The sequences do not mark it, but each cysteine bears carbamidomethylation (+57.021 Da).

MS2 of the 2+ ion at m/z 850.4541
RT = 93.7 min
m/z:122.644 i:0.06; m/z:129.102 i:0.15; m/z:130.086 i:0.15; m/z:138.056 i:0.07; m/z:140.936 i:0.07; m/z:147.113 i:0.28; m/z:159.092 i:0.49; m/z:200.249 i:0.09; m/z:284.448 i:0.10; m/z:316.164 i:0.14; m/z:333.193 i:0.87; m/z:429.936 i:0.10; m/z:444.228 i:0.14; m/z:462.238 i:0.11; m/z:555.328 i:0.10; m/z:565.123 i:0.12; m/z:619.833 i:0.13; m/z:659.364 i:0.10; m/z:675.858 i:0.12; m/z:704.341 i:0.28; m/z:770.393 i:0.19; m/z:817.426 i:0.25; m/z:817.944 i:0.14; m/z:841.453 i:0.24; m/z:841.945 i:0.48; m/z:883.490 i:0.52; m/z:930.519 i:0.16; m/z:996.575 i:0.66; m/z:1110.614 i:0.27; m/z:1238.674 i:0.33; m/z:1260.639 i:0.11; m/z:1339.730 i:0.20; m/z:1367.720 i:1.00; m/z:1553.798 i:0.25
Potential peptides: {"(fo)-ILERTEILNQEWK": 0.75, "ILERT(fo)EILNQEWK": 0.10}
Protein match: Histone-lysine N-methyltransferase EZH2 (EZH2, Q15910)
Position in protein: 49-61
Neutral mass: 1698.894 Da
Peaks accounted for for the first candidate:
| m/z | ion |
|---|---|
| 1367.72 | b11+ |
| 333.19 | y2+ |
| 996.58 | b8+ |
| 883.49 | b7+ |
| 159.09 | imm. W |
| 841.95 | precursor-NH3++ |
| 1238.67 | b10+ |
| 704.34 | y5+ |
| 147.11 | y1+ |
| 1110.61 | b9+ |
| 817.43 | y6+ |
| 1553.80 | b12+ |
| 841.45 | precursor-H2O++ |
| 1339.73 | a11+ |
| 770.39 | b6+ |
| 930.52 | y7+ |
| 129.10 | y1-H2O+ |
| 130.09 | y1-NH3+ |
| 444.23 | y3-H2O+ |
| 316.16 | y2-NH3+ |
| 619.83 | b10++ |
| 675.86 | b11-NH3++ |
| 462.24 | y3+ |

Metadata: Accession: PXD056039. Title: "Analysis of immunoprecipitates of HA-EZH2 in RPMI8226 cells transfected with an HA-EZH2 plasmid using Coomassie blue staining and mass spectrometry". Source species: Homo sapiens. Sample details: strain: RPMI8226; material: myeloma cell line immunoprecipitate; genotype: transfected with HA-EZH2 plasmid; treatment: anti-HA immunoprecipitation (bait HA-EZH2); extract: anti-HA immunoprecipitate, SDS-PAGE gel band, trypsin digest. Cleavage enzyme: trypsin. Run on LTQ Orbitrap, fragmented with HCD.